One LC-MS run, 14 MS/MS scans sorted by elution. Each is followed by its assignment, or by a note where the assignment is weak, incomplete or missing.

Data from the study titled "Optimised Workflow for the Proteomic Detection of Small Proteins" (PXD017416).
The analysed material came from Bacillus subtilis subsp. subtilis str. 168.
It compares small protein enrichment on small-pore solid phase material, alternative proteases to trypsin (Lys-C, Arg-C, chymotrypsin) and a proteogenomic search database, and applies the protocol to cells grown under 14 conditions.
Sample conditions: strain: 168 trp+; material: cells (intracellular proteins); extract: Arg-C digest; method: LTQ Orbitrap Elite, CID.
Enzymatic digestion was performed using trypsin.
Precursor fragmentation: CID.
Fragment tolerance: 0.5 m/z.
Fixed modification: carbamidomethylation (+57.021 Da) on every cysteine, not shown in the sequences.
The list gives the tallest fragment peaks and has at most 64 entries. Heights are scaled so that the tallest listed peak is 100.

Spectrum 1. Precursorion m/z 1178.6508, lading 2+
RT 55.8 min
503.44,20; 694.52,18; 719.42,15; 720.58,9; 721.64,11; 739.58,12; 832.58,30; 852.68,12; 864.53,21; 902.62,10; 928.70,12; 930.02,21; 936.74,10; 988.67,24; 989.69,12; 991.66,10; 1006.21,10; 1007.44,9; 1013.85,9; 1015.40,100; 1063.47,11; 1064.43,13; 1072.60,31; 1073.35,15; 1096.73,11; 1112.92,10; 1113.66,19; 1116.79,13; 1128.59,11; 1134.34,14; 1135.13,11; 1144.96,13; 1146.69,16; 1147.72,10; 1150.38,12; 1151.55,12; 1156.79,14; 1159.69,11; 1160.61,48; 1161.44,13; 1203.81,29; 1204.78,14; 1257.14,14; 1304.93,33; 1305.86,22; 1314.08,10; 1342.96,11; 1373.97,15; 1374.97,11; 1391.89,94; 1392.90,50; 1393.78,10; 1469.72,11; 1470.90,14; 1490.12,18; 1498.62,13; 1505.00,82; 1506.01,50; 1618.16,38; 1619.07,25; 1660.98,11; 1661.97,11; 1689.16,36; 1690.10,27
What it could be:
1. VLN[+0.9840]GLGIAIISTSQGVLTDKEAR (90%)
Identified fragments: 503.44 (y4); 719.42 (y6); 832.58 (y7); 988.67 (y9); 1116.79 (y10); 1203.81 (y11); 1304.93 (y12); 1391.89 (y13); 1505.00 (y14); 1618.16 (y15); 1689.16 (y16); 1015.40 (y20(2+)); 1072.60 (y21(2+)); 739.58 (b8); 852.68 (b9); 721.64 (b8-H2O); 989.69 (y9 M+1); 1204.78 (y11 M+1); 1305.86 (y12 M+1); 1392.90 (y13 M+1); 1506.01 (y14 M+1); 1619.07 (y15 M+1); 1690.10 (y16 M+1)

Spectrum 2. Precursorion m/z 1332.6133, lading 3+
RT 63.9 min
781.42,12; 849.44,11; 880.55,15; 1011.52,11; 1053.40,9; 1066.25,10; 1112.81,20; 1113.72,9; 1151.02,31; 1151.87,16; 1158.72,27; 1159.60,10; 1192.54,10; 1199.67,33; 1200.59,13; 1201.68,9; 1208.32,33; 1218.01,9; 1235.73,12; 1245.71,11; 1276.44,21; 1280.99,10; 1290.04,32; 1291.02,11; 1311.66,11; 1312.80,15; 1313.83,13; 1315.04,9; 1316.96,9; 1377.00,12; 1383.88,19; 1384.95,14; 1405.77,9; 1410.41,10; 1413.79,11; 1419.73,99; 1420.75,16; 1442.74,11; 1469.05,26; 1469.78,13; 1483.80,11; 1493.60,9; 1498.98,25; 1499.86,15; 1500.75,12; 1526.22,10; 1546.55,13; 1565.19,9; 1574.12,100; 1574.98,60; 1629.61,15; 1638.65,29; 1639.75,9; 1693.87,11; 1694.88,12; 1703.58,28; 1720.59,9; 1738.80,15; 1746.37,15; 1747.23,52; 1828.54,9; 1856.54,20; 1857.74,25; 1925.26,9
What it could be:
1. GILGYSEEPLVSGDYN[+0.9840]GNKN[+0.9840]SSTIDALSTMVMEGSMVK (45%)
2. GILGYSEEPLVSGDYN[+0.9840]GN[+0.9840]KNSSTIDALSTMVMEGSMVK (35%)
Identified fragments (first sequence): 781.42 (y7); 880.55 (y8); 1011.52 (y9); 1112.81 (y10); 1199.67 (y11); 1312.80 (y12); 1383.88 (y13); 1498.98 (y14); 1151.02 (y22(2+)); 1290.04 (y24(2+)); 1419.73 (y27(2+)); 1574.12 (y30(2+)); 1703.58 (y32(2+)); 1747.23 (y33(2+)); 1828.54 (y34(2+)); 849.44 (b8); 1158.72 (b11); 1245.71 (b12); 1442.74 (b28(2+)); 1493.60 (b29(2+)); 1113.72 (y10 M+1); 1159.60 (b11 M+1); 1200.59 (y11 M+1); 1313.83 (y12 M+1); 1384.95 (y13 M+1); 1499.86 (y14 M+1)

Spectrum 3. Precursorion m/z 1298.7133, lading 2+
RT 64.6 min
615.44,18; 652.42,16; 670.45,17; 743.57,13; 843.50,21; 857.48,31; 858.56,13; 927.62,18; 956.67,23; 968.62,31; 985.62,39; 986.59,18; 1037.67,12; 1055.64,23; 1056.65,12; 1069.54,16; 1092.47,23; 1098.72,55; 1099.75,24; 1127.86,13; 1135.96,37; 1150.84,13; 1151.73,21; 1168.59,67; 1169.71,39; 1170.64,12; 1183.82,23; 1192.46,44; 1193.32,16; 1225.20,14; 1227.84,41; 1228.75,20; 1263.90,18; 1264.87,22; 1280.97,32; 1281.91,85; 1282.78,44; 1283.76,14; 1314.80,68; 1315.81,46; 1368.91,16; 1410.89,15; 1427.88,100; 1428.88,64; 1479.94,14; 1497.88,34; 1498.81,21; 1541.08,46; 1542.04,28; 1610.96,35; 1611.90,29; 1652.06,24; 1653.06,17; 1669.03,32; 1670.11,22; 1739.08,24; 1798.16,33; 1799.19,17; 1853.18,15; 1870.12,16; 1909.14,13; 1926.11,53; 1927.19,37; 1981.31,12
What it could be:
1. LVLSKEGAEQIISEIQNQLQNLK isolated at M+1 (95%)
Identified fragments: 615.44 (y5); 743.57 (y6); 857.48 (y7); 985.62 (y8); 1098.72 (y9); 1227.84 (y10); 1314.80 (y11); 1427.88 (y12); 1541.08 (y13); 1669.03 (y14); 1798.16 (y15); 1926.11 (y17); 1092.47 (y19(2+)); 1135.96 (y20(2+)); 1192.46 (y21(2+)); 670.45 (b6); 927.62 (b9); 1055.64 (b10); 1281.91 (b12); 1368.91 (b13); 1497.88 (b14); 1610.96 (b15); 1739.08 (b16); 1853.18 (b17); 968.62 (y8-NH3); 1410.89 (y12-NH3); 1652.06 (y14-NH3); 1909.14 (y17-NH3); 652.42 (b6-H2O); 1037.67 (b10-H2O); 1151.73 (b11-NH3); 1263.90 (b12-H2O); 1264.87 (b12-NH3); 1479.94 (b14-H2O); 858.56 (y7 M+1); 986.59 (y8 M+1); 1056.65 (b10 M+1); 1099.75 (y9 M+1); 1228.75 (y10 M+1); 1282.78 (b12 M+1); 1315.81 (y11 M+1); 1428.88 (y12 M+1); 1498.81 (b14 M+1); 1542.04 (y13 M+1); 1611.90 (b15 M+1); 1653.06 (y14-NH3 M+1); 1670.11 (y14 M+1); 1799.19 (y15 M+1); 1927.19 (y17 M+1)

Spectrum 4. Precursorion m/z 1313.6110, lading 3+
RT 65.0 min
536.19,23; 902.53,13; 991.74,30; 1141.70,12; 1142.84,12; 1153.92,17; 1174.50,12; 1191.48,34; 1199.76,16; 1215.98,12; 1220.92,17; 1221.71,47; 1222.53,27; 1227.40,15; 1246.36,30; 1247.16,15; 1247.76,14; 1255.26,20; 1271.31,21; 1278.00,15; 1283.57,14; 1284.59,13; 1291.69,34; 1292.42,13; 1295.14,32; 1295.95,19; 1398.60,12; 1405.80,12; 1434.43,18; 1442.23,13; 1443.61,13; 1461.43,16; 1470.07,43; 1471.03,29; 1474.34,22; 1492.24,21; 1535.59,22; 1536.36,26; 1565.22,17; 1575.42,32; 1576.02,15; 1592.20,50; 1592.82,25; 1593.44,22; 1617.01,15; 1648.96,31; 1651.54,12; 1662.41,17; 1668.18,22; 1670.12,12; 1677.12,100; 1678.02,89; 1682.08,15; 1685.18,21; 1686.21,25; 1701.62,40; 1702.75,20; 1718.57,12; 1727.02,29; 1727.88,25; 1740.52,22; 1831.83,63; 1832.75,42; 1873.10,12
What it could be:
1. M[+15.9949]QPLVGIIMGSTSDWETMKHACDILDELN[+0.9840]VPYEK isolated at M+1 (85%)
Identified fragments: 536.19 (y4); 1153.92 (y19(2+)); 1398.60 (y23(2+)); 1470.07 (y25(2+)); 1535.59 (y26(2+)); 1592.20 (y27(2+)); 1648.96 (y28(2+)); 1677.12 (y29(2+)); 1727.02 (y30(2+)); 1701.62 (b30(2+)); 1221.71 (y32(3+) or b32(3+)); 1831.83 (y32(2+) or b32(2+))

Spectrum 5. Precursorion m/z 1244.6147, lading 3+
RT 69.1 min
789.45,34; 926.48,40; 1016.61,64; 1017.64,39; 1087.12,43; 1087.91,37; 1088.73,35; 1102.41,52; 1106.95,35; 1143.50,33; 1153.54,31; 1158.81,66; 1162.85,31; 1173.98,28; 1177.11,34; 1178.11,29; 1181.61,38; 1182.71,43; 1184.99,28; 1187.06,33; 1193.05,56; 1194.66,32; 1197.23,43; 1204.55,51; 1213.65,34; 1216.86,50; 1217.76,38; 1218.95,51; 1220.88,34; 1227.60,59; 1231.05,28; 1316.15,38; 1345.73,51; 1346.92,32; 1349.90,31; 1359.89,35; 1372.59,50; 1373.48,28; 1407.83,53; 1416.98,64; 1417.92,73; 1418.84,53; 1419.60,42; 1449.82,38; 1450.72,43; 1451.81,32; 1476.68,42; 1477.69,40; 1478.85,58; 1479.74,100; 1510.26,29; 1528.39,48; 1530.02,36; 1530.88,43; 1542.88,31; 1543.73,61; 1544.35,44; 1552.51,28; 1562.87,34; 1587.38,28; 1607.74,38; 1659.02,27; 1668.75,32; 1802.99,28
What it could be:
1. GMAEMQKGGVIMDVINAEQ[+0.9840]AKIAEEAGAVAVMALER (35%)
2. GMAEMQKGGVIMDVIN[+0.9840]AEQAKIAEEAGAVAVMALER (30%)
Identified fragments (first sequence): 789.45 (y7); 1016.61 (y10); 1216.86 (y12); 1345.73 (y13); 1416.98 (y14); 1530.02 (y15); 1143.50 (y22(2+)); 1193.05 (y23(2+)); 1316.15 (y25(2+)); 1372.59 (y26(2+)); 1450.72 (y28(2+)); 1478.85 (y29(2+)); 1542.88 (y30(2+)); 1158.81 (b22(2+)); 1184.99 (b23-H2O(2+)); 1102.41 (b21(2+) or b11); 1017.64 (y10 M+1); 1217.76 (y12 M+1); 1346.92 (y13 M+1); 1530.88 (y15 M+1)

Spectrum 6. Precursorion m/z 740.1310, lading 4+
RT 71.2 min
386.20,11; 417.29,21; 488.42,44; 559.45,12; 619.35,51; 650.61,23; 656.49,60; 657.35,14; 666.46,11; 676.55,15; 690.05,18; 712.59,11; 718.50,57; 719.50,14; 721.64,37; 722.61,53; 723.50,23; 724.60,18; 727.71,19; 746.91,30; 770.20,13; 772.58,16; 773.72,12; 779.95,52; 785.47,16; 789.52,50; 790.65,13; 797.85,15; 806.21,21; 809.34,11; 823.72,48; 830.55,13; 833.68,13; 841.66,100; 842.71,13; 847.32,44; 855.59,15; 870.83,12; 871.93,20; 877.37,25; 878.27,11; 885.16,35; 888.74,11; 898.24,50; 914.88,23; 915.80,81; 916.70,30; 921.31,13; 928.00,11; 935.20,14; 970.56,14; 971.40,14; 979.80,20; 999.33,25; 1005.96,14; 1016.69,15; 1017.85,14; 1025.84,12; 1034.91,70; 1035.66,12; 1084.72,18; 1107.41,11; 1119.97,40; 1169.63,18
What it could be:
1. GGVIMDVIN[+0.9840]AEQAKIAEEAGAVAVMALER isolated at M+1 (50%)
2. GGVIMDVINAEQ[+0.9840]AKIAEEAGAVAVMALER isolated at M+1 (35%)
Identified fragments (first sequence): 417.29 (y3); 488.42 (y4); 619.35 (y5); 718.50 (y6); 789.52 (y7); 1016.69 (y10); 785.47 (b8); 1034.91 (b21(2+)); 1084.72 (b22(2+)); 1119.97 (b23(2+)); 1169.63 (b24(2+)); 719.50 (y6 M+1); 790.65 (y7 M+1)

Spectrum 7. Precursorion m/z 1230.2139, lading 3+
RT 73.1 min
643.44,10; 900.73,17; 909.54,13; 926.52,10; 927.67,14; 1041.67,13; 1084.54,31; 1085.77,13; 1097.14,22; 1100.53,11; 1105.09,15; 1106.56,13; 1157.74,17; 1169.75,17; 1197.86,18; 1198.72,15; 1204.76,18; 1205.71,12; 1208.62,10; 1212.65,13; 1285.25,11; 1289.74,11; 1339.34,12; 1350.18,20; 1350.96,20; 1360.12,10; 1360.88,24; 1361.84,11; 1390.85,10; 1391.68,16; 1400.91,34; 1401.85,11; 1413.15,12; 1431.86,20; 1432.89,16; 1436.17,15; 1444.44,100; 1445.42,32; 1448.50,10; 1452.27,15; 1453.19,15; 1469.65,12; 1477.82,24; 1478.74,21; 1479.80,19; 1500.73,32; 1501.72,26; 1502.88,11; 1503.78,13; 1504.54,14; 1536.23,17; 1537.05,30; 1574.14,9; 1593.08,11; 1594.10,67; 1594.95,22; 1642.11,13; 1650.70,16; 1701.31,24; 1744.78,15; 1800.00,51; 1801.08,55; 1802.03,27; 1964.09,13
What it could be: no confident match

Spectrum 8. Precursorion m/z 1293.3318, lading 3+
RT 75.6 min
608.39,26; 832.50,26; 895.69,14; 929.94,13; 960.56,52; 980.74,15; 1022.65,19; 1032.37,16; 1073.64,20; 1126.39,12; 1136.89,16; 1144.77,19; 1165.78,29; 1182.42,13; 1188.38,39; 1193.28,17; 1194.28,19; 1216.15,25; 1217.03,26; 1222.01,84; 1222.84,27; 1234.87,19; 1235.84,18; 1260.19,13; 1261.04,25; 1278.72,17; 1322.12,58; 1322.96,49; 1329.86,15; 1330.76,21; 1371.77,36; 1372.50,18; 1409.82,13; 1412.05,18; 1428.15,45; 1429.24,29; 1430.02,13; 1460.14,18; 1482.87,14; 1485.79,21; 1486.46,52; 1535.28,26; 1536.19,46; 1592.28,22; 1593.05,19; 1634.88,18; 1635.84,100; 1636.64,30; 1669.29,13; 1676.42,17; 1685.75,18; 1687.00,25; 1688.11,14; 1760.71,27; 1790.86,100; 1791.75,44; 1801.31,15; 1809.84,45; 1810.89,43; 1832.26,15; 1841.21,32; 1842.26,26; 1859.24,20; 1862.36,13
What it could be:
1. VPTPNVSLVDLVAELN[+0.9840]QEVTAEEVNAALKEAAEGDLK isolated at M+1 (20%)
2. VPTPNVSLVDLVAELNQ[+0.9840]EVTAEEVNAALKEAAEGDLK isolated at M+1 (5%)
3. VPTPN[+0.9840]VSLVDLVAELNQ[+0.9840]EVTAEEVNAALKEAAEGDLK (5%)
4. VPTPN[+0.9840]VSLVDLVAELN[+0.9840]QEVTAEEVNAALKEAAEGDLK (5%)
Identified fragments (first sequence): 832.50 (y8); 960.56 (y9); 1073.64 (y10); 1144.77 (y11); 1329.86 (y13); 1687.00 (y16); 929.94 (y18(2+)); 1165.78 (y22(2+)); 1222.01 (y23(2+)); 1322.12 (y25(2+)); 1371.77 (y26(2+)); 1428.15 (y27(2+)); 1485.79 (y28(2+)); 1535.28 (y29(2+)); 1592.28 (y30(2+)); 1194.28 (y34(3+)); 1841.21 (y35(2+)); 1260.19 (y36(3+)); 608.39 (b6); 1022.65 (b10); 1234.87 (b12); 1809.84 (b35(2+)); 1216.15 (b23-H2O(2+)); 1790.86 (y34(2+) or b17); 1235.84 (b12 M+1); 1688.11 (y16 M+1)

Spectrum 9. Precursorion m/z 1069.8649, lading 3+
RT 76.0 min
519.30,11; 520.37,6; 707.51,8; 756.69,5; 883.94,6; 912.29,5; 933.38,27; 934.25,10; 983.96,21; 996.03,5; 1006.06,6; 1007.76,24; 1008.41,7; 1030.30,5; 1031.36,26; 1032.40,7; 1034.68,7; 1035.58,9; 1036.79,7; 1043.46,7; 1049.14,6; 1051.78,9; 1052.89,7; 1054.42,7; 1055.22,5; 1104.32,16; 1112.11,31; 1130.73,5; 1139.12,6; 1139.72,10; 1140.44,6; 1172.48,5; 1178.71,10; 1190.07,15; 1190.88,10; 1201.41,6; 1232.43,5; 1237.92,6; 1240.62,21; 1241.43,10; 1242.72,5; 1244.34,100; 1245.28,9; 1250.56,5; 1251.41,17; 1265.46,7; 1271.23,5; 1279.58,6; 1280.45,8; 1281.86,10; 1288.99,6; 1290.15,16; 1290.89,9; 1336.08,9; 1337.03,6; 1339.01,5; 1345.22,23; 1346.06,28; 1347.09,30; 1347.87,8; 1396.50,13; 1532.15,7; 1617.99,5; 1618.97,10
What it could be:
1. GMDIVIVTTAN[+0.9840]TDEEARELLTQVGMPFQK (85%)
Identified fragments: 519.30 (y4); 707.51 (y6); 1035.58 (y9); 1617.99 (y14); 996.03 (y17(2+)); 1104.32 (y19(2+)); 1139.72 (y20(2+)); 1190.07 (y21(2+)); 1240.62 (y22(2+)); 1290.15 (y23(2+)); 1347.09 (y24(2+)); 1396.50 (y25(2+)); 1251.41 (b23(2+)); 1279.58 (b24(2+)); 1345.22 (b25(2+)); 1336.08 (b25-H2O(2+))

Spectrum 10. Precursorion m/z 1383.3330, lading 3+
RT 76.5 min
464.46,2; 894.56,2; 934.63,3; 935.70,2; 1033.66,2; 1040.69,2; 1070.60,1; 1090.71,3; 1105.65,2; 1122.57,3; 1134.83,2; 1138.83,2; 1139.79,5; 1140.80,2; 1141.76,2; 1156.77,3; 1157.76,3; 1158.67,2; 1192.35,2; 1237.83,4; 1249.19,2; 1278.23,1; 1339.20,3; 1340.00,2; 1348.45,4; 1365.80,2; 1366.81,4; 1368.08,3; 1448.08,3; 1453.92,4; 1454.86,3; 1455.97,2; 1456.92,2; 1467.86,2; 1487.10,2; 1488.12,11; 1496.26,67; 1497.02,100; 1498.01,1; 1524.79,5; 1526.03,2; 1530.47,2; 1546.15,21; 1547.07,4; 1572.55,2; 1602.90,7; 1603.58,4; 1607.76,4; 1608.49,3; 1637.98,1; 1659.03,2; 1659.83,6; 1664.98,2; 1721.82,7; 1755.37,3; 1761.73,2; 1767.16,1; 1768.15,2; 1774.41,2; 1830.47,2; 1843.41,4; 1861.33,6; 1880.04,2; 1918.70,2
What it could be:
1. ANQNSSNDLLVPGAAQ[+0.9840]AIDQ[+0.9840]MKLEIASEFGVNLGADTTSR (35%)
2. ANQNSSN[+0.9840]DLLVPGAAQAIDQ[+0.9840]MKLEIASEFGVNLGADTTSR (5%)
Identified fragments (first sequence): 934.63 (y9); 1033.66 (y10); 1090.71 (y11); 1237.83 (y12); 1366.81 (y13); 1453.92 (y14); 1524.79 (y15); 1637.98 (y16); 1880.04 (y18); 1497.02 (y29(2+)); 1546.15 (y30(2+)); 1602.90 (y31(2+)); 1861.33 (y36(2+)); 1156.77 (b11); 1348.45 (b26(2+)); 1664.98 (b32(2+)); 1488.12 (y29-H2O(2+)); 1040.69 (b10-NH3); 1139.79 (b11-NH3); 935.70 (y9 M+1); 1140.80 (b11-NH3 M+1); 1454.86 (y14 M+1)

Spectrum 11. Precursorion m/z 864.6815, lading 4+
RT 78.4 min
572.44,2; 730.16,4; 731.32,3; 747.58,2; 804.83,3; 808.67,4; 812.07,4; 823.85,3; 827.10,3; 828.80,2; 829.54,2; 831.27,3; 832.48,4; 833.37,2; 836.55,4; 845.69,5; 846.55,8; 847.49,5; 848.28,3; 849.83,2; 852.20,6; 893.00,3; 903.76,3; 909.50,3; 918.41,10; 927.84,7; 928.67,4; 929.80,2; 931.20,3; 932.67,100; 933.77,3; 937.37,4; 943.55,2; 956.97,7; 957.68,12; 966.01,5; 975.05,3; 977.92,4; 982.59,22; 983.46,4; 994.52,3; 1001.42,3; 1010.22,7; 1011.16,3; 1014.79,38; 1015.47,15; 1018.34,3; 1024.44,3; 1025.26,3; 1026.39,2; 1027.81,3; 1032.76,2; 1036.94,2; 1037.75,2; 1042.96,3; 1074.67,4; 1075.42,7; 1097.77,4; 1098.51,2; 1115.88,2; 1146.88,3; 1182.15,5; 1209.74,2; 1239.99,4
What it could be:
1. KKFLEADIGITGCNFAIADTGSVSLVTNEGN[+0.9840]GR (40%)
2. KKFLEADIGITGCNFAIADTGSVSLVTNEGNGR isolated at M+1 (15%)
3. KKFLEADIGITGCNFAIADTGSVSLVTN[+0.9840]EGNGR (5%)
Identified fragments (first sequence): 832.48 (b7); 833.37 (b7 M+1)

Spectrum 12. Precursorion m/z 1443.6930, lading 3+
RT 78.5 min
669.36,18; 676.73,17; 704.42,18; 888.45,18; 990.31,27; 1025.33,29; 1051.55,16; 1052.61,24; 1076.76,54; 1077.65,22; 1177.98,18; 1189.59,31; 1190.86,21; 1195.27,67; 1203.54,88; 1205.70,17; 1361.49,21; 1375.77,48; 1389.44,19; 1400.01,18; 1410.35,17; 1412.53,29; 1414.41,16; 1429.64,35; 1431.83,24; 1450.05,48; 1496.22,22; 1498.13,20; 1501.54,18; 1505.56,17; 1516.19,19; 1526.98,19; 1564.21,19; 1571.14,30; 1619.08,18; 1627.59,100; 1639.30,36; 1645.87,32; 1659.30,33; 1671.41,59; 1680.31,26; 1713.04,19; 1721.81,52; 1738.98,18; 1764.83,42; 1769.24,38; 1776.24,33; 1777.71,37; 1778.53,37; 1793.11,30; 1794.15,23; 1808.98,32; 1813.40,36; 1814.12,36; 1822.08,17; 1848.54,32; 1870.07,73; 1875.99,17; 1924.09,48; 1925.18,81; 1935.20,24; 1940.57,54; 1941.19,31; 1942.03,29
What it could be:
1. TTDVTGIIHLPEGVEMVMPGDNTEM[+15.9949]N[+0.9840]VELISTIAIEEGTR (50%)
2. TTDVTGIIHLPEGVEMVMPGDN[+0.9840]TEM[+15.9949]NVELISTIAIEEGTR (15%)
3. TTDVTGIIHLPEGVEM[+15.9949]VMPGDNTEMN[+0.9840]VELISTIAIEEGTR (10%)
4. TTDVTGIIHLPEGVEMVM[+15.9949]PGDNTEMN[+0.9840]VELISTIAIEEGTR (5%)
Identified fragments (first sequence): 704.42 (y6); 888.45 (y8); 1076.76 (y10); 1189.59 (y11); 1431.83 (y13); 1645.87 (y15); 1203.54 (y22(2+)); 1498.13 (y27(2+)); 1526.98 (y28(2+)); 1764.83 (y32(2+)); 1410.35 (y39(3+)); 1051.55 (b10); 1924.09 (b18); 1450.05 (b27(2+)); 1571.14 (b29(2+)); 1627.59 (b30(2+)); 1721.81 (b32(2+)); 1777.71 (b33(2+)); 1813.40 (b34(2+)); 1870.07 (b35(2+)); 1505.56 (b28-H2O(2+)); 1793.11 (y16 or b17); 1077.65 (y10 M+1)

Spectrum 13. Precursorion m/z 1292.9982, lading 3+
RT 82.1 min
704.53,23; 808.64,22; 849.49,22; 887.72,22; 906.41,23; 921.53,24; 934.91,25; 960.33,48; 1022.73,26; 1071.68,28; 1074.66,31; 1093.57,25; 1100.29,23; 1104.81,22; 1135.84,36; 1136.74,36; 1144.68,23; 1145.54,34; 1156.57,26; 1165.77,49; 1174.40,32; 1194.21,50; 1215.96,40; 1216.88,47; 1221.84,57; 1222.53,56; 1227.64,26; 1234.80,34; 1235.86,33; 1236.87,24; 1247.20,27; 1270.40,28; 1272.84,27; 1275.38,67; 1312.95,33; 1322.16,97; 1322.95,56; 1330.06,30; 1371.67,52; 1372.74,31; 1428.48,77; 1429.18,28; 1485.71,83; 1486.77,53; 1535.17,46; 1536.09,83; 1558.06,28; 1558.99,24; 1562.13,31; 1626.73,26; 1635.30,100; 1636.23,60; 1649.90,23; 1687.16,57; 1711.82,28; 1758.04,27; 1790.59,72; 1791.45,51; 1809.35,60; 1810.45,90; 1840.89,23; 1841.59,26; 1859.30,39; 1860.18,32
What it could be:
1. VPTPNVSLVDLVAELNQEVTAEEVN[+0.9840]AALKEAAEGDLK (40%)
2. VPTPNVSLVDLVAELNQ[+0.9840]EVTAEEVNAALKEAAEGDLK (20%)
3. VPTPNVSLVDLVAELN[+0.9840]QEVTAEEVNAALKEAAEGDLK (15%)
Identified fragments (first sequence): 1144.68 (y11); 1165.77 (y22(2+)); 1222.53 (y23(2+)); 1322.16 (y25(2+)); 1371.67 (y26(2+)); 1428.48 (y27(2+)); 1485.71 (y28(2+)); 1535.17 (y29(2+)); 1635.30 (y31(2+)); 1790.59 (y34(2+)); 1194.21 (y34(3+)); 1840.89 (y35(2+)); 1227.64 (y35(3+)); 808.64 (b8); 1022.73 (b10); 1234.80 (b12); 1809.35 (b35(2+)); 921.53 (y18-H2O(2+)); 1156.57 (y22-H2O(2+)); 1649.90 (b32-H2O(2+)); 960.33 (y9 or b18(2+)); 1235.86 (b12 M+1)

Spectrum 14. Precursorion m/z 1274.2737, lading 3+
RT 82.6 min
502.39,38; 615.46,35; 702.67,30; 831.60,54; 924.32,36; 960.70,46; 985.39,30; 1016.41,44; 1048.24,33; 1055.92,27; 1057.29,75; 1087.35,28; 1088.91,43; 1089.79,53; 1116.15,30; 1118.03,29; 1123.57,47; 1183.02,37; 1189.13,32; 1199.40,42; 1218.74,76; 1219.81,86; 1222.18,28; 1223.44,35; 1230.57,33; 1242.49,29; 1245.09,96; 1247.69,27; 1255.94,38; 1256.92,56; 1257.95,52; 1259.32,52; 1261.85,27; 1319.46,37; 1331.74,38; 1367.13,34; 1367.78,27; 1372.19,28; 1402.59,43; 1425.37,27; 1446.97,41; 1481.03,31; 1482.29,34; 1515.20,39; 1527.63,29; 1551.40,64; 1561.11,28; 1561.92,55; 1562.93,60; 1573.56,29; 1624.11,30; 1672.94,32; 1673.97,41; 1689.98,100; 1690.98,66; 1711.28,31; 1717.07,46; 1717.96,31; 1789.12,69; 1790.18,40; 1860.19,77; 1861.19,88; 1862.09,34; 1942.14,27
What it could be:
1. EQGSPKYLLANGLGSDTDIAVQ[+0.9840]DDIEEEESLDIVR isolated at M+1 (55%)
2. EQ[+0.9840]GSPKYLLANGLGSDTDIAVQDDIEEEESLDIVR isolated at M+1 (20%)
3. EQGSPKYLLAN[+0.9840]GLGSDTDIAVQ[+0.9840]DDIEEEESLDIVR (5%)
Identified fragments (first sequence): 502.39 (y4); 615.46 (y5); 702.67 (y6); 831.60 (y7); 960.70 (y8); 1089.79 (y9); 1218.74 (y10); 1331.74 (y11); 1446.97 (y12); 1561.92 (y13); 1690.98 (y14); 1367.13 (y25(2+)); 924.32 (b18(2+)); 1016.41 (b20(2+)); 1245.09 (b24(2+)); 1942.14 (b19-H2O); 1562.93 (y13 M+1)